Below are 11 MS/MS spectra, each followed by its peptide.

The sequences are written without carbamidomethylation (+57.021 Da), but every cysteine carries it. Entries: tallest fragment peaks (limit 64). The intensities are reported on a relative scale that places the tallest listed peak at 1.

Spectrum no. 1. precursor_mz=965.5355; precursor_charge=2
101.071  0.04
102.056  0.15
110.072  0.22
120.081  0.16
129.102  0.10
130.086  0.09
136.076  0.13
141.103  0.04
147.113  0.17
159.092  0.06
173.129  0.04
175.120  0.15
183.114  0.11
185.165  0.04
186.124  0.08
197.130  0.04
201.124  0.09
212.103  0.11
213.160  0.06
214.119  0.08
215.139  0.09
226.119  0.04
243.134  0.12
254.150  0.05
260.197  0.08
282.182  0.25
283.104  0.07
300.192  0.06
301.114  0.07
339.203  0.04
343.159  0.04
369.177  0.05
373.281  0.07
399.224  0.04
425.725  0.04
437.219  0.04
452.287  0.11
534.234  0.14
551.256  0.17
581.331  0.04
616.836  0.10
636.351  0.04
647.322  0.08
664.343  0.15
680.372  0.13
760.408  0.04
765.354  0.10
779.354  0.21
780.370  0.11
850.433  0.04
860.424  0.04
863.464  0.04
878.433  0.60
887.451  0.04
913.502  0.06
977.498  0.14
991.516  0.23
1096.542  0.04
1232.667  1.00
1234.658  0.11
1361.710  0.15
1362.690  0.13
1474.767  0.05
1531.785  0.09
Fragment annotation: 101.071 = imm Q, 102.056 = imm E, 120.081 = imm F, 173.129 = a2, 175.120 = y1, 183.114 = b2-H2O, 201.124 = b2, 282.182 = b3-H2O, 300.192 = b3, 399.224 = internal VGLE, 616.836 = y11^2+, 680.372 = y6, 1232.667 = y11, 1361.710 = y12
Suggested sequence: VTVVGLEPQEVVGLFSTR, highly likely
Precursor mass error: -0.4 ppm
Bonds covered: 6 of 17
Stretches of unproven order: V1-T2, V4-L6, P8-V12, G13-T17

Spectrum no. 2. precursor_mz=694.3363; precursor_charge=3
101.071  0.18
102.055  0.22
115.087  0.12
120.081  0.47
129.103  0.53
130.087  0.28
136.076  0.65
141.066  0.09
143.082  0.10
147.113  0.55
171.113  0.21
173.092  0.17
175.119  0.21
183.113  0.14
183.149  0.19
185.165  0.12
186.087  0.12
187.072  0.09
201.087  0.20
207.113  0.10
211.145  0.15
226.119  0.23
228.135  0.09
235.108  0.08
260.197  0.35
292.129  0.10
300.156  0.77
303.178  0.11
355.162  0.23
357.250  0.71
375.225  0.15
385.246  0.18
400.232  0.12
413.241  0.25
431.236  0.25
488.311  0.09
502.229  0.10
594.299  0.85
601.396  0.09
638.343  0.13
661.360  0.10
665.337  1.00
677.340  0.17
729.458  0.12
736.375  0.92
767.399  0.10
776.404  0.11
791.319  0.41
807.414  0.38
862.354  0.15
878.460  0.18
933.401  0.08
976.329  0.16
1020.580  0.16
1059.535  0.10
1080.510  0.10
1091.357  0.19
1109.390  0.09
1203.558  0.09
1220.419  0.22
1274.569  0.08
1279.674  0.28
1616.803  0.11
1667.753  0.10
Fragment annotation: 101.071 = imm Q, 102.055 = imm E, 115.087 = internal AA-CO, 120.081 = imm F, 136.076 = imm Y, 143.082 = internal AA, 171.113 = b2, 175.119 = y1, 183.149 = internal IP-CO, 187.072 = internal GE, 207.113 = internal FS-CO, 211.145 = internal IP, 226.119 = internal PQ, 235.108 = internal FS, 292.129 = internal YQ, 300.156 = b3, 303.178 = y2, 355.162 = internal PQE, 385.246 = a4, 413.241 = b4, 431.236 = y3, 502.229 = internal PQEF, 594.299 = y4, 665.337 = y5, 736.375 = y6, 767.399 = b7, 807.414 = y7, 1080.510 = y10, 1203.558 = b11
Suggested sequence: LGEIPQEFSSDAAAAYQQR, almost certain
Precursor mass error: +0.4 ppm
Bonds covered: 13 of 18
Stretches of unproven order: L1-G2, P5-E7, F8-S9, S10-D11

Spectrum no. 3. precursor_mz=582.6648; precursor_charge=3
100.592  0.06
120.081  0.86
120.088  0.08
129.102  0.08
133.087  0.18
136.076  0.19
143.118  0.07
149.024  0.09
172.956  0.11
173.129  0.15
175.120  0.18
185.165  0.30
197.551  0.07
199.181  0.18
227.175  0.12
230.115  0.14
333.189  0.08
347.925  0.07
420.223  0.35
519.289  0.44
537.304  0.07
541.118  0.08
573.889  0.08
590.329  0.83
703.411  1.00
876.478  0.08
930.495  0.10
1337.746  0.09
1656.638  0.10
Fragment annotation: 173.129 = a2, 175.120 = y1, 199.181 = internal LI-CO, 227.175 = internal LI, 333.189 = y3, 420.223 = y4, 519.289 = y5, 590.329 = y6, 703.411 = y7, 930.495 = b8
Suggested sequence: SLIM[+15.9949]LEQVILAVSSAR, highly likely
Precursor mass error: -1.8 ppm
Bonds covered: 7 of 15
Stretches of unproven order: S1-V8, S14-A15

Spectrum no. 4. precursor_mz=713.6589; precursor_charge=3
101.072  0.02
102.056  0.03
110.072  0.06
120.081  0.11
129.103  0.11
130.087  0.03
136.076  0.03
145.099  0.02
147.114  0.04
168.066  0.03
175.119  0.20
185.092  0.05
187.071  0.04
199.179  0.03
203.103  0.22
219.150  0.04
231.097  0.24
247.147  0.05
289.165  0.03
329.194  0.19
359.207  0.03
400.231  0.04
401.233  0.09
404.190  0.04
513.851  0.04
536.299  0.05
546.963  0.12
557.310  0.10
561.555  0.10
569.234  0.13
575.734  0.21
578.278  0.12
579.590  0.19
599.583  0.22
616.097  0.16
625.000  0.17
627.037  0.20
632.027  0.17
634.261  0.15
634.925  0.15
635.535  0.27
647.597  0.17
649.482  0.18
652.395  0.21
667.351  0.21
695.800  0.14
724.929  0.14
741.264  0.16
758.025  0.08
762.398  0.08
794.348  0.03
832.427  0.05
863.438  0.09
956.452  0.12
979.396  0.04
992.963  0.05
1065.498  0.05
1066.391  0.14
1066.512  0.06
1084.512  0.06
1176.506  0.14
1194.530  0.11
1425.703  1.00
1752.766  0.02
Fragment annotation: 101.072 = imm Q, 102.056 = imm E, 110.072 = imm H, 120.081 = imm F, 175.119 = y1, 329.194 = y3, 569.234 = b6, 794.348 = b8, 956.452 = y9, 1066.512 = y10-H2O, 1084.512 = y10
Suggested sequence: HDTAGSPQNFQGNEAQQPGR, highly likely
Precursor mass error: +1.1 ppm
Bonds covered: 6 of 19
Stretches of unproven order: H1-S6, P7-Q8, N9-F10, G12-Q17, P18-G19

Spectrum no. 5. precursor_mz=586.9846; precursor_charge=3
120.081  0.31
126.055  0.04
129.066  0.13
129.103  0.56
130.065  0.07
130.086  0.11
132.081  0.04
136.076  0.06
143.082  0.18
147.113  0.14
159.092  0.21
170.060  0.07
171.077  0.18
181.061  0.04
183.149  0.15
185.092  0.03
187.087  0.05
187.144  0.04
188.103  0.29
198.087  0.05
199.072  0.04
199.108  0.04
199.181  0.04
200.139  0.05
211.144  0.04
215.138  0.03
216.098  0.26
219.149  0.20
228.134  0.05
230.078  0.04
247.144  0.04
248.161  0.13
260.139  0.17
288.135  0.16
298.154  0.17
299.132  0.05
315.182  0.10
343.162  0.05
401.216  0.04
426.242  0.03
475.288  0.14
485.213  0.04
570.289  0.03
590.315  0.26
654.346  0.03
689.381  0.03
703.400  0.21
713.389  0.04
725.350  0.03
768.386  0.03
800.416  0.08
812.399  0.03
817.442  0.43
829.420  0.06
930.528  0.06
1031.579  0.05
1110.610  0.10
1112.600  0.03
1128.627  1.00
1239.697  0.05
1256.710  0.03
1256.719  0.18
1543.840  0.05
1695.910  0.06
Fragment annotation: 129.103 = y1-H2O, 130.086 = y1-NH3, 147.113 = y1, 159.092 = imm W, 187.144 = internal TI-CO, 188.103 = a2, 198.087 = b2-H2O, 199.072 = b2-NH3, 199.108 = internal PT, 200.139 = internal IN-CO, 215.138 = internal TI, 216.098 = b2, 228.134 = internal IN, 230.078 = internal DN, 248.161 = y2, 260.139 = internal TW-CO, 288.135 = internal TW, 299.132 = b3-H2O, 315.182 = internal WK, 343.162 = internal NLD, 475.288 = y4, 485.213 = b4-H2O, 590.315 = y5, 654.346 = internal PTINLD, 703.400 = y6, 713.389 = y12-NH3^2+, 800.416 = y7-NH3, 812.399 = b7-NH3, 817.442 = y7, 829.420 = b7, 930.528 = y8, 1031.579 = y9, 1110.610 = y10-H2O, 1128.627 = y10, 1239.697 = y11-NH3, 1256.719 = y11, 1543.840 = y13
Suggested sequence: NTTWKPTINLDNLTK, almost certain
Precursor mass error: +0.4 ppm
Bonds covered: 11 of 14
Stretches of unproven order: N1-T2, T3-W4, N12-L13

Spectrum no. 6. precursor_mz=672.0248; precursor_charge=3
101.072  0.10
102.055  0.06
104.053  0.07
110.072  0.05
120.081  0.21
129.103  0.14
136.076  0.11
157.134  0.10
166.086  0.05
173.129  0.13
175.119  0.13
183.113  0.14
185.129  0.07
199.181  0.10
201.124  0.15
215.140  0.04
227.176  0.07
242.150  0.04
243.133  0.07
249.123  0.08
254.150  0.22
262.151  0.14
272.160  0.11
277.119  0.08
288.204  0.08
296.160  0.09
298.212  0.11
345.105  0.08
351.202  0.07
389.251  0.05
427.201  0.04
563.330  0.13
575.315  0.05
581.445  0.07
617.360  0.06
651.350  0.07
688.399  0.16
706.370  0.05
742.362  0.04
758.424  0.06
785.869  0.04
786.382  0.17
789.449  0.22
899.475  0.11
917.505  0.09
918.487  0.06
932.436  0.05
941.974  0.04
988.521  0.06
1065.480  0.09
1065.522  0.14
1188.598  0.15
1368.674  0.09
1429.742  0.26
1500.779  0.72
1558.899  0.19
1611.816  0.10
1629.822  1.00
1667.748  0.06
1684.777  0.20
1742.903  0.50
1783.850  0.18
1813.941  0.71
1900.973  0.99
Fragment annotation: 101.072 = imm Q, 102.055 = imm E, 157.134 = internal AL-CO, 173.129 = a2, 175.119 = y1, 183.113 = b2-H2O, 185.129 = internal AL, 201.124 = b2, 215.140 = internal LE-CO, 242.150 = internal QL, 243.133 = internal LE, 254.150 = b3-H2O, 262.151 = y2, 272.160 = b3, 651.350 = y11^2+, 706.370 = y12-H2O^2+, 988.521 = y8, 1188.598 = y10, 1429.742 = y12, 1500.779 = y13, 1611.816 = y14-H2O, 1629.822 = y14, 1742.903 = y15, 1813.941 = y16, 1900.973 = y17
Suggested sequence: ISALEAQLAEIRQEAESR, almost certain
Precursor mass error: +1.7 ppm
Bonds covered: 11 of 17
Stretches of unproven order: A9-E10, I11-E16

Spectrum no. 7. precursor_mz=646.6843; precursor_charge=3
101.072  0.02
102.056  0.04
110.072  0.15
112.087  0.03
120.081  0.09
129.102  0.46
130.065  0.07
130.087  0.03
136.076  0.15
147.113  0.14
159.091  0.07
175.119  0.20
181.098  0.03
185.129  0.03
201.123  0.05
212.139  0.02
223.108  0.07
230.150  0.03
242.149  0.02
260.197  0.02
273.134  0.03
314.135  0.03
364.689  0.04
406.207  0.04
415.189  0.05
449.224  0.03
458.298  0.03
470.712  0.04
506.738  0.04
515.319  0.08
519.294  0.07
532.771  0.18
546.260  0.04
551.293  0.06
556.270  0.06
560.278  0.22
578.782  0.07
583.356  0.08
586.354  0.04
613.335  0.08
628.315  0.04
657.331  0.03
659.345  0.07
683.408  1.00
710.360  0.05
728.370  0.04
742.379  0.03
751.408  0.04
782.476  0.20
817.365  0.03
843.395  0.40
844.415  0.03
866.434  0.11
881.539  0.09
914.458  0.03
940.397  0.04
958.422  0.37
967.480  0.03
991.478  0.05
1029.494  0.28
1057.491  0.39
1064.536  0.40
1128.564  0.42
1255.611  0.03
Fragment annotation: 102.056 = imm E, 112.087 = imm R-NH3, 129.102 = y1-H2O, 130.087 = y1-NH3, 147.113 = y1, 260.197 = y2, 364.689 = b6^2+, 415.189 = b3, 458.298 = y4, 470.712 = b8-H2O^2+, 515.319 = y5, 578.782 = b10^2+, 586.354 = y6, 628.315 = b11^2+, 657.331 = b5, 683.408 = y7, 710.360 = b6-H2O, 728.370 = b6, 782.476 = y8, 843.395 = b7, 881.539 = y9, 958.422 = b8, 1029.494 = a9, 1057.491 = b9, 1255.611 = b11
Suggested sequence: REENKADDVVVPAGPTIK, almost certain
Precursor mass error: +4.8 ppm
Bonds covered: 13 of 17
Stretches of unproven order: R1-E3, N4-K5, P15-T16

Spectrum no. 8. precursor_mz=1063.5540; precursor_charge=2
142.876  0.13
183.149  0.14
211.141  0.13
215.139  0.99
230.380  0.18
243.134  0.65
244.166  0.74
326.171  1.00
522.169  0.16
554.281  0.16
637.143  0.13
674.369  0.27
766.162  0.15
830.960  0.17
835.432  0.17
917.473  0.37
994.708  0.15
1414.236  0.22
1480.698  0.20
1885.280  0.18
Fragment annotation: 215.139 = a2, 243.134 = b2, 244.166 = y2, 326.171 = internal DPL, 554.281 = b5, 674.369 = y6, 917.473 = y8
Suggested sequence: ELVDPLDITNVGWSTLEPK, highly likely
Precursor mass error: -0.4 ppm
Bonds covered: 5 of 18
Stretches of unproven order: E1-L2, V3-P5, L6-V11, G12-W13, S14-E17, P18-K19

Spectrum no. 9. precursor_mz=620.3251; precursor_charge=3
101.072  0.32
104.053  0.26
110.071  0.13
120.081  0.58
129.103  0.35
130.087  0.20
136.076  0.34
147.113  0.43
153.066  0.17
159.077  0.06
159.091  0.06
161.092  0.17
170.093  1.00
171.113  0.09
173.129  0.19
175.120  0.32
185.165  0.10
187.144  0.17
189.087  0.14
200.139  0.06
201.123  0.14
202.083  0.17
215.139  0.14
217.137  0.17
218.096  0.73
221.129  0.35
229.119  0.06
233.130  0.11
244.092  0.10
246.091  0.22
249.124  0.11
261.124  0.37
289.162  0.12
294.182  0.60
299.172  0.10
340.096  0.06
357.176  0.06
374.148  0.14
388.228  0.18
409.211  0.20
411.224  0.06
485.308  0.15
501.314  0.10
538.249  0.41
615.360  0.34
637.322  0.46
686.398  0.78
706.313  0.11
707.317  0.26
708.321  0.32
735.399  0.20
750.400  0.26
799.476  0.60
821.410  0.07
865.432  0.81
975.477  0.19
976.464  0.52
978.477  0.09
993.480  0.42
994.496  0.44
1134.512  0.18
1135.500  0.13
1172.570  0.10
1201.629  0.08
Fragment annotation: 101.072 = imm Q, 175.120 = y1, 202.083 = b2, 261.124 = a3, 289.162 = y2, 388.228 = y3, 501.314 = y4, 615.360 = y5, 686.398 = y6, 799.476 = y7
Suggested sequence: SNSSTQPTGSIIANLVNR, highly likely
Precursor mass error: -0.5 ppm
Bonds covered: 8 of 17
Stretches of unproven order: S1-N2, S3-I11

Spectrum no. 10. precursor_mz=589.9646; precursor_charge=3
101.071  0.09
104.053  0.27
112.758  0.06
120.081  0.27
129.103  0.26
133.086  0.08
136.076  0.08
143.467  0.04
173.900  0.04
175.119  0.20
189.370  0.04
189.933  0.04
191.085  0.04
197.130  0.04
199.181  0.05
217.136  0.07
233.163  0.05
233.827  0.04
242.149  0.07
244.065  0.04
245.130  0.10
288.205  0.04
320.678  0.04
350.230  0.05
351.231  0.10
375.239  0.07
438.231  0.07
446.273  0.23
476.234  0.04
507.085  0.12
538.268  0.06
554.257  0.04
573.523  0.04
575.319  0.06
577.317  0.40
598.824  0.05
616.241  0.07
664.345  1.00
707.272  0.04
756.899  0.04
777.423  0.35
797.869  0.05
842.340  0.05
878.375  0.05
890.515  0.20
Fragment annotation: 104.053 = imm M, 175.119 = y1, 217.136 = internal ML-CO, 245.130 = internal ML, 375.239 = y3, 446.273 = y4, 577.317 = y5, 616.241 = b6-H2O, 664.345 = y6, 777.423 = y7, 878.375 = b8, 890.515 = y8
Suggested sequence: ENASTMLMLLSMALSR, highly likely
Precursor mass error: -0.5 ppm
Bonds covered: 7 of 15
Stretches of unproven order: E1-M8, L14-S15

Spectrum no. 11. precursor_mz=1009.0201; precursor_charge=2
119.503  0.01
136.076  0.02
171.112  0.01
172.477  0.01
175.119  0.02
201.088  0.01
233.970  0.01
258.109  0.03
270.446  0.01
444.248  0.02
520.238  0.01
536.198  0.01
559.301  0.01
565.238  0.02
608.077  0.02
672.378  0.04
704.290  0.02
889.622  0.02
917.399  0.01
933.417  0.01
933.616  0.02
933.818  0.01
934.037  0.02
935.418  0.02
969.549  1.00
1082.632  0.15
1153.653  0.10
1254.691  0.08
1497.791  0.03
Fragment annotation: 136.076 = imm Y, 171.112 = b2, 175.119 = y1, 201.088 = internal AE, 258.109 = internal AEG, 520.238 = b5, 559.301 = y5, 672.378 = y6, 917.399 = b9-H2O, 935.418 = b9, 969.549 = y9, 1082.632 = y10, 1153.653 = y11, 1497.791 = y14
Suggested sequence: VAEGYDQTAIPSILQAQGR, highly likely
Precursor mass error: -1.0 ppm
Bonds covered: 8 of 18
Stretches of unproven order: V1-A2, E3-Y5, D6-T8, P11-I13, Q15-G18

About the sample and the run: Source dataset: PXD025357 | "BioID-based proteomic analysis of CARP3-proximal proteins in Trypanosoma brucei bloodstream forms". Sample species: Trypanosoma brucei. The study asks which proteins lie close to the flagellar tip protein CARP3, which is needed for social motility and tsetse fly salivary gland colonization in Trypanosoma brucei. The digestion used trypsin. The mass spectrometer used for acquisition was Q Exactive. The software merged each recognised isotope cluster into one peak at charge 1.